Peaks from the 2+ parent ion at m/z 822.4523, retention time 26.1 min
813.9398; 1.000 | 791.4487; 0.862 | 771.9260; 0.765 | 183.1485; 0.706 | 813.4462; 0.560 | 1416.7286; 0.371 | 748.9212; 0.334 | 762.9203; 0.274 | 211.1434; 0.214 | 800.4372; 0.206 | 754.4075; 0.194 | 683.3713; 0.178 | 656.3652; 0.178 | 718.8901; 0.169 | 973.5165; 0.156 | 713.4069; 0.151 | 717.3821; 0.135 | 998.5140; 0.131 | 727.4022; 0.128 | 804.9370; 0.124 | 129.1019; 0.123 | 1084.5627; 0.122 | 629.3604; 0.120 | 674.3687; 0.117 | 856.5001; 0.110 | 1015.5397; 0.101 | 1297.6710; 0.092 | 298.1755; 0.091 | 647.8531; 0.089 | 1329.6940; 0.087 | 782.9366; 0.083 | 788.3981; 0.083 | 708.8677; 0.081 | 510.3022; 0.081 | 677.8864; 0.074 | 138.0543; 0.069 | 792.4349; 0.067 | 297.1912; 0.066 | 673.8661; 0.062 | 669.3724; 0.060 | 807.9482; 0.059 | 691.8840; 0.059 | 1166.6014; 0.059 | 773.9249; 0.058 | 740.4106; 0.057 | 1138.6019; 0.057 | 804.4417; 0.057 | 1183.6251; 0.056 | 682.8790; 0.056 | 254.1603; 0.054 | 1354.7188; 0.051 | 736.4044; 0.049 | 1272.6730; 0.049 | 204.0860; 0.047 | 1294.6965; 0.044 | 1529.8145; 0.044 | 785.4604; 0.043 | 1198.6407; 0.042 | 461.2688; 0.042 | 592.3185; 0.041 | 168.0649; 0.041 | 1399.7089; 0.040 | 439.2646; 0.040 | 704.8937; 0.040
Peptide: PISGGGYRARPAKAAAT, 99%
Mods: none
Monoisotopic mass: 1642.8903 Da
Error: -0.2 ppm
Explained intensity: 60%
Bonds covered: 11 of 16
From protein: Fibrinogen beta chain (FGB, P02675)
Location: 65-81
Order not fixed by the main ion series: G4-R8, P11-A12
Explained peaks: 461.2688 (y5+); 629.3604 (y7+); 785.4604 (y8+); 856.5001 (y9+); 673.8661 (y14++); 717.3821 (y15++); 773.9249 (y16++); 211.1434 (b2+); 298.1755 (b3+); 788.3981 (b8+); 1015.5397 (b10+); 1183.6251 (b12+); 592.3185 (b12++); 656.3652 (b13++); 691.8840 (b14++); 727.4022 (b15++); 762.9203 (b16++); 1272.6730 (y13-NH3+); 1329.6940 (y14-NH3+); 1416.7286 (y15-NH3+); 708.8677 (y15-NH3++); 1529.8145 (y16-NH3+); 998.5140 (b10-NH3+); 1166.6014 (b12-NH3+); 1294.6965 (b13-NH3+); 647.8531 (b13-NH3++); 682.8790 (b14-H2O++); 683.3713 (b14-NH3++); 718.8901 (b15-NH3++); 754.4075 (b16-NH3++); 183.1485 (a2+); 813.4462 (p-H2O++); 813.9398 (p-NH3++); 254.1603 (int(RP)); 297.1912 (int(PAK)); 439.2646 (int(PAKAA)); 510.3022 (int(PAKAAA))

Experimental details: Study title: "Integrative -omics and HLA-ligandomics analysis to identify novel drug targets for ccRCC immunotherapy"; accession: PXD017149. Source organism: Homo sapiens. Sample conditions: material: tumor tissue; clinical group: clear cell renal cell carcinoma; extract: HLA class II peptides (Tü39 and L243 immunoprecipitation). Digestion protocol: none (no protease). Spectra were recorded on LTQ Orbitrap using HCD fragmentation.